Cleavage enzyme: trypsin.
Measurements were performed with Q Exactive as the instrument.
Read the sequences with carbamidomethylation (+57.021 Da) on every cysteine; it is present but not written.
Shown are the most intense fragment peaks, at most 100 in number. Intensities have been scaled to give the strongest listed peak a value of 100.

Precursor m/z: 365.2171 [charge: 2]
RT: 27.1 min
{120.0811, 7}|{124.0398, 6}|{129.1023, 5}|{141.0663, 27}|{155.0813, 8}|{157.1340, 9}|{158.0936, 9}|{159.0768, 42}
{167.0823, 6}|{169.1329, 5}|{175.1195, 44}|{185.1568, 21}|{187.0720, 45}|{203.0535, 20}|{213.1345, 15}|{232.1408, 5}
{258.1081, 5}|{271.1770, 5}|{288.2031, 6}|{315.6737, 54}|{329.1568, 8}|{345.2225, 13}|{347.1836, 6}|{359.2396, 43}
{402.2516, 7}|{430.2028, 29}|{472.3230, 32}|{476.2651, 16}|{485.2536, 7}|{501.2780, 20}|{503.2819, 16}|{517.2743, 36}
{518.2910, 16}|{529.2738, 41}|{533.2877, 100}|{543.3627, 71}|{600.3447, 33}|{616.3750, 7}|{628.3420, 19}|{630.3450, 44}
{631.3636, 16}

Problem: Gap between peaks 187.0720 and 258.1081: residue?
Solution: Gap of 71.0361 observed, consistent with residue mass 71.0371 for alanine (A).

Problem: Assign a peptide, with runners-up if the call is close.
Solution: GEAIALR - secure, 99%

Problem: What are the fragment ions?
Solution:
y1-NH3	158.0936
a2	159.0768
y1	175.1195
b2	187.0720
b3	258.1081
y2-NH3	271.1770
y2	288.2031
y3	359.2396
y4	472.3230
y5	543.3627

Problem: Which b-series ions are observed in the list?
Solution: b2 and b3.

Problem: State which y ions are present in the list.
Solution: y1, y2, y3, y4 and y5.